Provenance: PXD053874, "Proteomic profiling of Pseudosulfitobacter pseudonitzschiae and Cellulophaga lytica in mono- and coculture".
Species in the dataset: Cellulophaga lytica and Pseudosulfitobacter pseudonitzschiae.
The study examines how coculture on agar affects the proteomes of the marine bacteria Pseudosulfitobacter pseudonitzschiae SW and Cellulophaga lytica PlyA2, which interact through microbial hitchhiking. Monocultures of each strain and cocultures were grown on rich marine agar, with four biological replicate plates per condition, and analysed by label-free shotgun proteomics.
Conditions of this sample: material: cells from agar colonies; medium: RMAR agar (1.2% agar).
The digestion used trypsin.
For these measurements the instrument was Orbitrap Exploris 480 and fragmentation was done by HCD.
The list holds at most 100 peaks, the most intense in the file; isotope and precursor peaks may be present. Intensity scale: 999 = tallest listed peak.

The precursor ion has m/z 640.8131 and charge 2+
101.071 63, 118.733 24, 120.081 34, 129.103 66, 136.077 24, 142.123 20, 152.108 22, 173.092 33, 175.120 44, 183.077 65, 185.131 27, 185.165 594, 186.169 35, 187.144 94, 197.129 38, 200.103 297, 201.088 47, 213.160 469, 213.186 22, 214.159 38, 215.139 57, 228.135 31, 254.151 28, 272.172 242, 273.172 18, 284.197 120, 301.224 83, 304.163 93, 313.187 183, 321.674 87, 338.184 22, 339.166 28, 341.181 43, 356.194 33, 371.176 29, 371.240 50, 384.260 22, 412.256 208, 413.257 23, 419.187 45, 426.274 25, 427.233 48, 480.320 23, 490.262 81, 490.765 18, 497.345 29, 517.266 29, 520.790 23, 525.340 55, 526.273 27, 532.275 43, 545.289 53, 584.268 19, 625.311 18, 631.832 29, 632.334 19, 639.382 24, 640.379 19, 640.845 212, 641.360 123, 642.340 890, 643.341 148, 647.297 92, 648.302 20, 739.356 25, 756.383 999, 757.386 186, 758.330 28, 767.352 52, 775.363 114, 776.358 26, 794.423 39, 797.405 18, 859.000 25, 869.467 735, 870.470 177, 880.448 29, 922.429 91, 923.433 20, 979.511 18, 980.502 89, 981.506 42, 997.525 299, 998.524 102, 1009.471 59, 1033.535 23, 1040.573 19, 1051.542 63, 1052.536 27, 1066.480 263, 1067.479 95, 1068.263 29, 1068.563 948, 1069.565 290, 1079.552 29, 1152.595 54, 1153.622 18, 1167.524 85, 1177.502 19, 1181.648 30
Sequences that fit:
1) LTGSFQDIDER - confident, 99%
Modified residues: none
Molecular formula: C54H85N15O21
Mass error: +5.6 ppm
Matched intensity: 14%
Backbone bonds with an ion: 10 of 10
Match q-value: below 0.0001
Marked peaks: 101.07 imm. Q | 120.08 imm. F | 175.12 y1 | 187.14 a2 | 197.13 b2-H2O | 215.14 b2 | 254.15 b3-H2O | 304.16 y2 | 341.18 b4-H2O | 419.19 y3 | 532.28 y4 | 584.27 y10++ | 647.30 y5 | 648.30 y5 13C | 758.33 y6-NH3 | 775.36 y6 | 922.43 y7 | 923.43 y7 13C | 1009.47 y8 | 1066.48 y9 | 1067.48 y9 13C | 1167.52 y10